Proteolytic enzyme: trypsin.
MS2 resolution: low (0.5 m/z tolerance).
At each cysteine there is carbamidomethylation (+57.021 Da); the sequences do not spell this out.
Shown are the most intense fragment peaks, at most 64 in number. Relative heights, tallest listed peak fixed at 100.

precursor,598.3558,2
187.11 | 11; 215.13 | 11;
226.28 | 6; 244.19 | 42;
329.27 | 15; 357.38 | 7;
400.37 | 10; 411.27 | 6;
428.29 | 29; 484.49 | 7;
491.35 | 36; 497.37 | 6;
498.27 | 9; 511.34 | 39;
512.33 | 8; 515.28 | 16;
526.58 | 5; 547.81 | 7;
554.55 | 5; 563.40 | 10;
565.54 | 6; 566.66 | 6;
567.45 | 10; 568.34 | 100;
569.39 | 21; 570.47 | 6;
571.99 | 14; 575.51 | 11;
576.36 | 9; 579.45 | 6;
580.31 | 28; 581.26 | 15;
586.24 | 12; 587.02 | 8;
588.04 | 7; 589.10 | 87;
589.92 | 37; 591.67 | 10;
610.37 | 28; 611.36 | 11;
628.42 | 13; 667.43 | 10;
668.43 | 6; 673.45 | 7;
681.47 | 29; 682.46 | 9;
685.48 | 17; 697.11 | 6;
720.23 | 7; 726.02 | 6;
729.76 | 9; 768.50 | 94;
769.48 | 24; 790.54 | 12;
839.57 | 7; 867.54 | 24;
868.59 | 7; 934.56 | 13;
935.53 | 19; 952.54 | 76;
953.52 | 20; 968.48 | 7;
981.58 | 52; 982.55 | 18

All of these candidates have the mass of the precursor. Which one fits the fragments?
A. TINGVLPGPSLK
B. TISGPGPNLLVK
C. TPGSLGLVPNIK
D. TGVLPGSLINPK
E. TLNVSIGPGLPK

Answer: E (TLNVSIGPGLPK). Totals of matched b and y ions: 6 for A, 6 for B, 2 for C, 3 for D and 18 for E.

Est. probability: 0.99
Interpreted peaks: y2 244.19, y3 357.38, y5 511.34, y6 568.34, y7 681.47, y8 768.50, y9 867.54, y10 981.58, y10++ 491.35, y11++ 547.81, b2 215.13, b3 329.27, b4 428.29, b5 515.28, b6 628.42, b7 685.48, b9 839.57, b10 952.54, y2-H2O 226.28, b4-NH3 411.27, b5-H2O 497.37, b5-NH3 498.27, b6-H2O 610.37, b7-H2O 667.43, b10-H2O 934.56, b10-NH3 935.53, a2 187.11, a4 400.37, precursor-H2O++ 589.10, y5 iso1 512.33, y6 iso1 569.39, y7 iso1 682.46, y8 iso1 769.48, y9 iso1 868.59, b10 iso1 953.52, y10 iso1 982.55